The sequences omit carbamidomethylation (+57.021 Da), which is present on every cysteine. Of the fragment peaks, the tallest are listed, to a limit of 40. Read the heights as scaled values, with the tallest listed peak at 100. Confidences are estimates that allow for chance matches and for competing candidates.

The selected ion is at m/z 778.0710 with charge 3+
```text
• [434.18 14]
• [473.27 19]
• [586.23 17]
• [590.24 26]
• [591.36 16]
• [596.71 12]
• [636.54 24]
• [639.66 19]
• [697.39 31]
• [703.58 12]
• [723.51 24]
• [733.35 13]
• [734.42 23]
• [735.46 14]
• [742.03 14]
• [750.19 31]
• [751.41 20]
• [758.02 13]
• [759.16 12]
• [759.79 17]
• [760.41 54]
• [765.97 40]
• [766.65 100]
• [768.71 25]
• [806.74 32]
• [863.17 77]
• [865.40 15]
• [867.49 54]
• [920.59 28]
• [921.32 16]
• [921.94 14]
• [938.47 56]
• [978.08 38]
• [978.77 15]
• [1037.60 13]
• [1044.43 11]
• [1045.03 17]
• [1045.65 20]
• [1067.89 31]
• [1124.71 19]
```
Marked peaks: y(3) (473.27) | y(4) (586.23) | b(5)-H2O (590.24) | y(11)^2+ (636.54) | y(18)^3+ (697.39) | y(5) (723.51) | b(13)^2+ (733.35) | y(13)^2+ (750.19) | y(14)^2+ (806.74) | y(15)^2+ (863.17) | y(7) (867.49) | y(8) (938.47) | y(17)^2+ (978.08) | y(9) (1037.60) | y(18)^2+ (1045.03) | y(10) (1124.71)
Sequence: QDK(+6)DDIINIFSVASGHLYER(+6) [0.99]
Elemental formula: C90[13C]12H158N28O34
Theoretical neutral mass: 2331.1898 Da
Precursor mass error: +0.6 ppm
Share of listed intensity explained: 47%

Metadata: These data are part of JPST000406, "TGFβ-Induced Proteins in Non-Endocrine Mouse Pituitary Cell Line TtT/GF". The sample comes from Mus musculus. Recorded for this sample: strain: TtT/GF; material: cultured cells; silac mix: vehicle (light) and TGFβ (heavy); fraction: fraction 5. The proteins underwent trypsin digestion. The instrument in this experiment was LTQ Orbitrap. Fragment masses are of low resolution, good to about 0.5 m/z.